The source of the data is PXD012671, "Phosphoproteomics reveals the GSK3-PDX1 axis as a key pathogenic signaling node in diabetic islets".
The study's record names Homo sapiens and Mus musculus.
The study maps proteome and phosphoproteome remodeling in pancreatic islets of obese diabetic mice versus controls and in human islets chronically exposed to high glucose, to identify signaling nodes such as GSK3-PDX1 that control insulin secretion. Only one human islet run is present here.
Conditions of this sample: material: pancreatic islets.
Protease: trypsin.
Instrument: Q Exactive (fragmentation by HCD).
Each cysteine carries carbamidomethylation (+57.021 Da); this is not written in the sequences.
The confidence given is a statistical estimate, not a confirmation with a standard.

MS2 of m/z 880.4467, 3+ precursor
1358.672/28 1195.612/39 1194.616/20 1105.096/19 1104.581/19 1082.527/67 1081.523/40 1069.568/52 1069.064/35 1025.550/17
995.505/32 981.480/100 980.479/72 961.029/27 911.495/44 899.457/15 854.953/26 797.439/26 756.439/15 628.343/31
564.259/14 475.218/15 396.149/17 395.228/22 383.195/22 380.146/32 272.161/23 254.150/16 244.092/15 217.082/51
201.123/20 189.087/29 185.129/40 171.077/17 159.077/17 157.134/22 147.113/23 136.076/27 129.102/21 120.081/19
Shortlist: {"ENSTASEVLDSLSQSVHVKPENLR": "90%"}
Modified residues: none
Molecular formula: C110H183N33O42
Mass error: -0.6 ppm
Cleavages seen: 10 of 23
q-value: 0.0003
Protein's organism: Homo sapiens
Residues the ladder does not order: E1-N2, S3-T4, S11-V18, P20-R24
Labelled peaks:
- 244.092: b2
- 628.343: y5
- 756.439: y6
- 797.439: y14++
- 854.953: y15++
- 911.495: y16++
- 961.029: y17++
- 1025.550: y18++
- 1069.064: y19++
- 1069.568: y19++ iso1
- 1104.581: y20++